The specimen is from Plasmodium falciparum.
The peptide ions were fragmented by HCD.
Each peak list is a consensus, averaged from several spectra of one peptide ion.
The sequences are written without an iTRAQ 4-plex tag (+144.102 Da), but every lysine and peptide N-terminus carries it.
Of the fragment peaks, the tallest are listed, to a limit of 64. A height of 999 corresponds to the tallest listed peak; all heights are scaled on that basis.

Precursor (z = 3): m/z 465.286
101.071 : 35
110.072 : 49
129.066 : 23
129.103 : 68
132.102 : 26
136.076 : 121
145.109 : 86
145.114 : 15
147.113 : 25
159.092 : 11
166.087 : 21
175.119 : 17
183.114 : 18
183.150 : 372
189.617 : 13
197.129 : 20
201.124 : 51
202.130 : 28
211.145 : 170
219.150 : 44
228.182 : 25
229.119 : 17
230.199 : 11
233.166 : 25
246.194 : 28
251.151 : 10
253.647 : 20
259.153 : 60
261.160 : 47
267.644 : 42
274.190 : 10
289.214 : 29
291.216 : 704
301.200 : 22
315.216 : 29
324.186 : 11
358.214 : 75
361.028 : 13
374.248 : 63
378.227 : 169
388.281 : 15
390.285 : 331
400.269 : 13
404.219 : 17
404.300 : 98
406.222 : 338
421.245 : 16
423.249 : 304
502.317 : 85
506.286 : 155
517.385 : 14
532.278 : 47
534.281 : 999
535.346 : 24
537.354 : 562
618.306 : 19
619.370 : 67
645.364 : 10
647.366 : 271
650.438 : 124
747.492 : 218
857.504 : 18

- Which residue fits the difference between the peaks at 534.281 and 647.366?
  With a residue mass of 113.084, leucine or isoleucine (L/I) matches the gap of 113.085.

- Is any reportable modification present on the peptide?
  None.

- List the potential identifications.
  1. GGFQIPIFVK | confident

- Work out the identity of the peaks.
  [(534.281, "b4"), (291.216, "y1"), (537.354, "y3"), (183.150, "int(IP-CO)"), (406.222, "b3"), (390.285, "y2"), (647.366, "b5"), (747.492, "y5"), (211.145, "int(IP)"), (378.227, "a3"), (506.286, "a4"), (650.438, "y4"), (145.109, "whole tag"), (358.214, "int(PIF)"), (619.370, "a5"), (374.248, "y5²⁺"), (259.153, "b2"), (261.160, "int(IF)"), (101.071, "imm(Q)"), (202.130, "b1"), (233.166, "int(IF-CO)"), (857.504, "b7"), (274.190, "y1-NH3")]

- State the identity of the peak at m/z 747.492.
  Identity of m/z 747.492: y5 - the last 5 residues (PIFVK), charge 1+.

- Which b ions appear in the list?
  b1, b2, b3, b4, b5 and b7.